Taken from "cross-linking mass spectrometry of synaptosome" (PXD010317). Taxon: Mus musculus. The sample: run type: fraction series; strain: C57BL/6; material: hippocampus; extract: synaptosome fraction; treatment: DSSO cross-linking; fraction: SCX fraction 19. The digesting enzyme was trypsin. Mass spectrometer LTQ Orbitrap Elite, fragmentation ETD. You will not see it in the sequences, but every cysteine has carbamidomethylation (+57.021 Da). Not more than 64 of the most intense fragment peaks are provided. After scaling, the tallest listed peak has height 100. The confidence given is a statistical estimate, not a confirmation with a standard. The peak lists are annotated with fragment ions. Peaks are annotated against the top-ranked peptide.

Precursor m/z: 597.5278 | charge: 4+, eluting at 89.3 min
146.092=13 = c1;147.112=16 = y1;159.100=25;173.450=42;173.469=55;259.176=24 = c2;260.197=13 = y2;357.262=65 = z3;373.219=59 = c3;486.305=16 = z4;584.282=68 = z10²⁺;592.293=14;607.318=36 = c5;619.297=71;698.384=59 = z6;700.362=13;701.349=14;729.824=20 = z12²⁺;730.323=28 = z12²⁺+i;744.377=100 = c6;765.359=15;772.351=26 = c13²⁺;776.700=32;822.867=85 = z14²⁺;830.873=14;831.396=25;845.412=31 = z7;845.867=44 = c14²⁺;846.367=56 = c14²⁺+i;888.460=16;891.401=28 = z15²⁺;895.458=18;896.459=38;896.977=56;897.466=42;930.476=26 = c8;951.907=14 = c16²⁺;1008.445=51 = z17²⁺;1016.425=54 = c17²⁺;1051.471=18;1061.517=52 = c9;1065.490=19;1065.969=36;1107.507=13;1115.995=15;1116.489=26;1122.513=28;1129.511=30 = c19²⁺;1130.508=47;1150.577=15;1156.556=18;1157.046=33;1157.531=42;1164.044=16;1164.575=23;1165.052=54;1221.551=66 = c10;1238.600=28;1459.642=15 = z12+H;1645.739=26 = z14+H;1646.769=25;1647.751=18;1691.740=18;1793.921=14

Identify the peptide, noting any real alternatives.
- QLNSFHSVMCQHGM[Oxidation]DPELIK (very strong, 99%)

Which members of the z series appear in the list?
z3, z4, z6, z7, z10, z12, z14, z15 and z17.

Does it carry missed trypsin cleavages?
Missed sites: 0.